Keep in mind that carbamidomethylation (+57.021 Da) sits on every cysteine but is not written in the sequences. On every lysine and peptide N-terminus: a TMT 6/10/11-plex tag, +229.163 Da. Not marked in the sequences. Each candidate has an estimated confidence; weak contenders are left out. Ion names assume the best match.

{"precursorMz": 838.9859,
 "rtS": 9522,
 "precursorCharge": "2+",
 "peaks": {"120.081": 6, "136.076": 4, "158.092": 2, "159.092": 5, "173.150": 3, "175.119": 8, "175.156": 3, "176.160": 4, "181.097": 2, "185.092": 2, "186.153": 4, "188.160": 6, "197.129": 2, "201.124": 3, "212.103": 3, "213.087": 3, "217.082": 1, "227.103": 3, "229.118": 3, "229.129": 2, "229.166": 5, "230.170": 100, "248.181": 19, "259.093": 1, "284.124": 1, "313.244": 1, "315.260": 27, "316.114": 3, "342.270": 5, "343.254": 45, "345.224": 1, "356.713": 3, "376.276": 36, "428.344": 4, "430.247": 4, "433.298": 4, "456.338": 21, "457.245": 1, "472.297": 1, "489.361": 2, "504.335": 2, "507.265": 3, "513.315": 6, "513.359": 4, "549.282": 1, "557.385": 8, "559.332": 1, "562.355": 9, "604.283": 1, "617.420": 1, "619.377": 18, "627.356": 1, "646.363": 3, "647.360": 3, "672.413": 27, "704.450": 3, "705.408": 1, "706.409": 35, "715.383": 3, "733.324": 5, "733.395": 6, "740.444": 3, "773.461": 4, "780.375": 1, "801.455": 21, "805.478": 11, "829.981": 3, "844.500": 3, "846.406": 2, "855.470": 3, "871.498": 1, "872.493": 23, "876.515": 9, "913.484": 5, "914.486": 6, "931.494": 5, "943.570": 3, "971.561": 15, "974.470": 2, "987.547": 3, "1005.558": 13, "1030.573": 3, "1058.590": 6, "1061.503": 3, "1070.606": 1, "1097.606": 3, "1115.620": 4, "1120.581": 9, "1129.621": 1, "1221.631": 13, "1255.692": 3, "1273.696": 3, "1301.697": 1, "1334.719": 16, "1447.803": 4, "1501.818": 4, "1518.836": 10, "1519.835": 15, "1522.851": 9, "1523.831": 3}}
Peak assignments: 159.092 immonium W, 217.082 int. TD, 230.170 cleaved tag, 315.260 a1, 316.114 int. DEA, 343.254 b1, 376.276 y1, 428.344 a2, 430.247 y6-NH3++, 456.338 b2, 557.385 b3, 562.355 y2, 619.377 y3, 672.413 b4, 706.409 y4, 773.461 a5, 801.455 b5, 805.478 y5, 829.981 precursor-H2O++, 844.500 a6, 872.493 b6, 876.515 y6, 943.570 a7, 971.561 b7, 987.547 y7-H2O, 1005.558 y7, 1058.590 b8, 1097.606 b9-H2O, 1115.620 b9, 1120.581 y8, 1221.631 y9, 1273.696 a10, 1301.697 b10, 1334.719 y10
Rank 1: ILTDEAVSGWK
Assignment confidence: 99%
PTMs: only the fixed ones; Chemical formula: C71[13C]8H127N15[15N]2O22; Theoretical neutral mass: 1675.9551 Da; Precursor error: +1.3 ppm; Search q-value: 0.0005; Observed mass: 1675.957 Da

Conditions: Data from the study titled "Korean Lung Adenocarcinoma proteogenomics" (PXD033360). Sample organism: Homo sapiens. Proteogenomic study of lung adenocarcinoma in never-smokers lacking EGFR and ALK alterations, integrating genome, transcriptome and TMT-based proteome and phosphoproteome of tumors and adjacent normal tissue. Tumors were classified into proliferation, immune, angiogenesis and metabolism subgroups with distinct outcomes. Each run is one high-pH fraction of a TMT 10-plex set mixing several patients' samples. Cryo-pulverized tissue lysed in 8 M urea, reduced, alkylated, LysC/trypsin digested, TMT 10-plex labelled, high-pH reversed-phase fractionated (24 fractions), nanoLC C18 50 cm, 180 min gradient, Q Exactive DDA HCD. The sample was digested using trypsin. Acquisition: HCD on Q Exactive.